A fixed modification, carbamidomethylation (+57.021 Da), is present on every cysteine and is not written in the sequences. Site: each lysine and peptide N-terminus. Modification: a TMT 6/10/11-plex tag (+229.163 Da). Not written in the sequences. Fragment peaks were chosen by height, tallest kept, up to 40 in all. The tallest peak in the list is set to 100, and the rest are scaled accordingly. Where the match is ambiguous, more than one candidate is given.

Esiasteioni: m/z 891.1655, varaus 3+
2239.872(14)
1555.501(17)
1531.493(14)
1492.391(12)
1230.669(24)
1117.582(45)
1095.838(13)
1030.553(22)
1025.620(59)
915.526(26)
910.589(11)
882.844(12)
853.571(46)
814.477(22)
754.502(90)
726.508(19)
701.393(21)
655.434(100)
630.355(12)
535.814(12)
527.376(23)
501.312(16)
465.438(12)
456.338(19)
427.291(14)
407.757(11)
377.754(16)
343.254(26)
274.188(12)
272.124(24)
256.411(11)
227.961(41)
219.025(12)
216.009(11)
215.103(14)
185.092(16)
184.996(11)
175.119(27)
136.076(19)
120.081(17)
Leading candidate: LIAQVVGDVDTTLSDTLAELNVR (0.99)
Modifications: only the fixed ones | Chemical formula: C113[13C]4H200N29[15N]O40 | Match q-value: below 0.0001 | Neutral mass: 2670.475 Da
What each peak is: y1 (175.119), y2 (274.188), y4 (501.312), y5 (630.355), y6 (701.393), y7 (814.477), y8 (915.526), y9 (1030.553), y10 (1117.582), y11 (1230.669), b1 (343.254), b2 (456.338), b3 (527.376), b4 (655.434), b5 (754.502), b6 (853.571), b7 (910.589), b8 (1025.620), a5 (726.508), internal-DV (215.103), internal-VGD (272.124)

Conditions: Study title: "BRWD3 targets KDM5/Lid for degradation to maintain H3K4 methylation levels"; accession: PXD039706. Species sampled: Drosophila melanogaster. Conditions of this sample: material: embryos; time: 18-24 h after egg laying; extract: anti-HA immunoprecipitation; mixed conditions: BRWD3-HA IP and Oregon-R control IP, 3 replicates each. Digestion was done with trypsin. Spectra were recorded on Orbitrap Fusion using HCD fragmentation.